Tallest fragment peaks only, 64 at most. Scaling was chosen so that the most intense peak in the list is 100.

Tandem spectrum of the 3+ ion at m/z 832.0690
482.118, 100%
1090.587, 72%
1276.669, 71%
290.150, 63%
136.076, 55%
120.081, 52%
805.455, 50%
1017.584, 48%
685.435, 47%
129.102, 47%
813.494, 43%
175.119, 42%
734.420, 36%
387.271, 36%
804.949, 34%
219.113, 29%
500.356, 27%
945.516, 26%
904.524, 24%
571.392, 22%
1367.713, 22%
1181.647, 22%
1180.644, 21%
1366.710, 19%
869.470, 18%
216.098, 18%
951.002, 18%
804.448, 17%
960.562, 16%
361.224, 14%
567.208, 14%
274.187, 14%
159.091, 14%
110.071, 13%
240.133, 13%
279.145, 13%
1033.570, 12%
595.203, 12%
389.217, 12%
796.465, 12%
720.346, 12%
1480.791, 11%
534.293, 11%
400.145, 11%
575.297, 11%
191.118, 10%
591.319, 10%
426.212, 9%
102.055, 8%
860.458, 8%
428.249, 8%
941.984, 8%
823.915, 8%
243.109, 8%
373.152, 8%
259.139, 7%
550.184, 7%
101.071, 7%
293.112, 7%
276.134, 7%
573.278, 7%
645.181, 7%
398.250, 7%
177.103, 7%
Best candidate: TNC[+47.9847]DLYEKLGEYGFQNAILVR
ID confidence: 0.90
PTMs: trioxidation on C3
Error: +0.2 ppm
Backbone bonds with an ion: 15 of 20
Protein match: Albumin (Alb, P07724)
Taxon: Mus musculus
Observed mass: 2493.185 Da
Peak assignments: 175.119 -> y1 | 274.187 -> y2 | 387.271 -> y3 | 500.356 -> y4 | 571.392 -> y5 | 685.435 -> y6 | 813.494 -> y7 | 960.562 -> y8 | 1017.584 -> y9 | 1180.644 -> y10 | 1366.710 -> y12 | 804.448 -> y14²⁺ | 216.098 -> b2 | 482.118 -> b4 | 595.203 -> b5 | 796.465 -> y7-NH3 | 860.458 -> y15-NH3²⁺ | 941.984 -> y16-NH3²⁺ | 567.208 -> a5 | 243.109 -> int QN | 276.134 -> int FQ | 293.112 -> int YE | 428.249 -> int EKLG | 534.293 -> int LYEK | 101.071 -> Q immonium | 102.055 -> E immonium | 120.081 -> F immonium | 136.076 -> Y immonium | 1181.647 -> y10 iso1 | 1367.713 -> y12 iso1

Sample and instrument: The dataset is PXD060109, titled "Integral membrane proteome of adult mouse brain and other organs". The analysed material came from Mus musculus. The sample: genotype: wild type; material: lung; extract: integral membrane fraction (carbonate-extracted); time: adult. The protein sample was treated with trypsin for digestion.